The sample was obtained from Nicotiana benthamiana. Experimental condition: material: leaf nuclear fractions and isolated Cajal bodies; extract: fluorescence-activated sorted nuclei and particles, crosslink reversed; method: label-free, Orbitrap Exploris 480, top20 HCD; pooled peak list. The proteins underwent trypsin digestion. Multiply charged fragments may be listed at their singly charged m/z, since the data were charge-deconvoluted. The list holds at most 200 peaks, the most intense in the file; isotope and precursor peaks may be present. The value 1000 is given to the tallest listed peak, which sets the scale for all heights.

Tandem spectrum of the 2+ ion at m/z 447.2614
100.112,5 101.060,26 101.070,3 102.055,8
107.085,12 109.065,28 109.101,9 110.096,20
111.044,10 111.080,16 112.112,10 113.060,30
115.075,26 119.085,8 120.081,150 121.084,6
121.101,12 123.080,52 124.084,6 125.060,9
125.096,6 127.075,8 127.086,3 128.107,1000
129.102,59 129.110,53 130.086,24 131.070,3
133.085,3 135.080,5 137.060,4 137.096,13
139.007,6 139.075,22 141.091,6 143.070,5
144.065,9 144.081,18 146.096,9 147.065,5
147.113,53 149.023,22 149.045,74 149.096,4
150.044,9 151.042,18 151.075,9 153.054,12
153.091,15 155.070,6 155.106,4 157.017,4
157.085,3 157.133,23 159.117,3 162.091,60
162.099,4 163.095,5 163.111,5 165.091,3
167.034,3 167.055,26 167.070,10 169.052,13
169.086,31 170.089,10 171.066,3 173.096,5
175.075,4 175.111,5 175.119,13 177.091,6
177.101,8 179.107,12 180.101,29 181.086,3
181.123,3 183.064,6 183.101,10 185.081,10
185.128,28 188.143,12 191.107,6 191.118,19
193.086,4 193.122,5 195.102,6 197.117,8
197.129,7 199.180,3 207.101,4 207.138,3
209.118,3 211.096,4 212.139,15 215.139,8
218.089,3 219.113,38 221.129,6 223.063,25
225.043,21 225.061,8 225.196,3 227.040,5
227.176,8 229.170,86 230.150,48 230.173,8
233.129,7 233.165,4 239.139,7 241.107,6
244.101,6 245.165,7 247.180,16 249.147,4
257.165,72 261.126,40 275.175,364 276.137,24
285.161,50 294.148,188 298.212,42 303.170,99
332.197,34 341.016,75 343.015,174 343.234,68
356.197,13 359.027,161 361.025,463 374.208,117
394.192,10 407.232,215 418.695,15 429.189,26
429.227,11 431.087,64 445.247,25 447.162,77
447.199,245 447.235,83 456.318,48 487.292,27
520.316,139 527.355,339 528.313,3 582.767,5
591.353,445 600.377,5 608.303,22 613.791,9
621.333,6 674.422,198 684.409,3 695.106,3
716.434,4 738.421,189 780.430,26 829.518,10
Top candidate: [+42.0106]-LFAILM[+15.9949]K
Posterior probability: 0.80
Interpreted peaks: imm F 120.08, imm F M+1 121.08, a1 128.11, y1-H2O 129.10, a1 M+1 129.11, y1-NH3 130.09, y1 147.11, int. AI-CO 157.13, int. AI 185.13, int. FA-CO 191.12, int. IL-CO 199.18, int. FA 219.11, int. IL 227.18, y2-CH4SO 230.15, int. LM[+15.9949] 261.13, a2 275.18, y2-H2O 276.14, b2-H2O 285.16, y2 294.15, int. AIL 298.21, b2 303.17, int. FAI 332.20, y3-CH4SO 343.23, b3-H2O 356.20, b3 374.21, y3 407.23, int. AILM[+15.9949] 445.25, y4-CH4SO 456.32, b4 487.29, y4 520.32, y5-CH4SO 527.36, y5 591.35, b5 600.38, y6-CH4SO 674.42, y6 738.42